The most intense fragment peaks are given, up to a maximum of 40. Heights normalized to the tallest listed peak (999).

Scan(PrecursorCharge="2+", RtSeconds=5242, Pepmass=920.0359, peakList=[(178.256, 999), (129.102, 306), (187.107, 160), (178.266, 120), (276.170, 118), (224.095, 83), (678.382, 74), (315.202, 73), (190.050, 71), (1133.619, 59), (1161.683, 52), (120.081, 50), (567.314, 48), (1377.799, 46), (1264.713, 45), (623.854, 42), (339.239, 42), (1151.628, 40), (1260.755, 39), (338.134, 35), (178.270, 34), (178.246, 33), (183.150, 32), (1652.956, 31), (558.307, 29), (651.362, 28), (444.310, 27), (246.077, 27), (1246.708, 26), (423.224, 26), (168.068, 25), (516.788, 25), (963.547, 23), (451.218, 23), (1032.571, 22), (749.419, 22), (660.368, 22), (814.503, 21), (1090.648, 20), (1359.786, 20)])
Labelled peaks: 187.107 (y2); 315.202 (y3); 1090.648 (y10); 1161.683 (y11); 1260.755 (y12); 338.134 (b3); 451.218 (b4); 678.382 (b6); 749.419 (b7); 963.547 (b9); 1151.628 (b11); 1264.713 (b12); 1377.799 (b13); 1652.956 (b15); 660.368 (b6-H2O); 1032.571 (b10-H2O); 516.788 (b10-H2O^2+); 1133.619 (b11-H2O); 567.314 (b11-H2O^2+); 1246.708 (b12-H2O); 623.854 (b12-H2O^2+); 1359.786 (b13-H2O); 423.224 (a4); 339.239 (int PIK); 120.081 (immonium F)
Call: (-17.03)-QEPIKVATLSTLLFKPA
Estimated confidence: 99%
PTMs: cyclisation to pyroglutamate on the N-terminus
Elemental formula: C87H143N19O24
Species: Homo sapiens
Measured neutral mass: 1838.057 Da
Residues the ladder does not order: Q1-P3, T8-L9, S10-T11, P16-A17

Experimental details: Taxonomy: Homo sapiens. The spectra come from peptides that were not subjected to protease digestion. Fragmentation: HCD; instrument: Orbitrap Fusion Lumos.